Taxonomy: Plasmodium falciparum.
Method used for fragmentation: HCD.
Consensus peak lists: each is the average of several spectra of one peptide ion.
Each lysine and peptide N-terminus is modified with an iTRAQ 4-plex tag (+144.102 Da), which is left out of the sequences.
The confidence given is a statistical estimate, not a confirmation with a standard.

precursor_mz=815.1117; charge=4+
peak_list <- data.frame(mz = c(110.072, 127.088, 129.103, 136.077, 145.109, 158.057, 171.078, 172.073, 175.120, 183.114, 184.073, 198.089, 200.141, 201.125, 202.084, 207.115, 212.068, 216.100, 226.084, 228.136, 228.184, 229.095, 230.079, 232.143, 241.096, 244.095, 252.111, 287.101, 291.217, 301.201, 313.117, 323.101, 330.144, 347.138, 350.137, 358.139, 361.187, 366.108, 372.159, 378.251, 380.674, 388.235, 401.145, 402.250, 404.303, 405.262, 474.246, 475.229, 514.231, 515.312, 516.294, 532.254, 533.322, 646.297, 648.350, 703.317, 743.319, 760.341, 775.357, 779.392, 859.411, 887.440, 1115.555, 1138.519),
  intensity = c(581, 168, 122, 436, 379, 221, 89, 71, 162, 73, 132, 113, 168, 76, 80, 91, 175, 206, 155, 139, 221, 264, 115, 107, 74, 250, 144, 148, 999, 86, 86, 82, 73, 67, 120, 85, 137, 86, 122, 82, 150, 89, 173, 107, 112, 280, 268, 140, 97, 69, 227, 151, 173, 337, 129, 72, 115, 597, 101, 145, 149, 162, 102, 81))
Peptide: SENGNNVSTNNISFDMNHNNMMDQNK (confidence 99%)
Modifications: only the fixed ones | Elemental formula: C124[13C]6H205N41[15N]2O49S3 | Monoisotopic mass: 3256.4175 Da | Share of listed intensity explained: 62% | Bonds covered: 13 of 25 | Order not fixed by the main ion series: S8-H18, N19-M21
Identified fragments: H immonium (110.072) | whole tag (145.109) | internal NG (172.073) | internal IS-H2O (183.114) | internal TN-H2O (198.089) | internal NI-CO (200.141) | internal IS (201.125) | internal TN (216.100) | internal EN-H2O (226.084) | internal NI (228.136) | internal NN (229.095) | b1 (232.143) | internal EN (244.095) | internal NH (252.111) | y1 (291.217) | internal TNN (330.144) | internal SFD (350.137) | internal DQN (358.139) | b2 (361.187) | y2-NH3 (388.235) | y2 (405.262) | b3 (475.229) | y3-H2O (515.312) | y3-NH3 (516.294) | b4 (532.254) | y3 (533.322) | b5 (646.297) | y4 (648.350) | b6-NH3 (743.319) | b6 (760.341) | y5 (779.392) | b7 (859.411) | y8 (1138.519)